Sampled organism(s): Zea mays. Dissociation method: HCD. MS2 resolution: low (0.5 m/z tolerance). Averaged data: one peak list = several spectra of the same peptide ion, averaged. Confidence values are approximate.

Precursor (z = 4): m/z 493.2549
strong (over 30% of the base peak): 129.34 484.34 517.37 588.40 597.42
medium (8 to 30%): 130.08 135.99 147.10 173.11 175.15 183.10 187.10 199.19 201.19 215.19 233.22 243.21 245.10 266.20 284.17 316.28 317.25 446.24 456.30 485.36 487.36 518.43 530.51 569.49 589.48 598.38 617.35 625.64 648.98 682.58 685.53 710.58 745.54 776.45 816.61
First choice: RTPELLEADEAQSFVHK
Reliability: 99%
Modified residues: none
Ion assignments:
- 129.34: a1 or y1-H2O
- 147.10: y1
- 284.17: y2
- 484.34: b4
- 485.36: b4+i
- 530.51: y4
- 597.42: b5
- 598.38: b5+i
- 617.35: y5
- 710.58: b6
- 745.54: y6
- 816.61: y7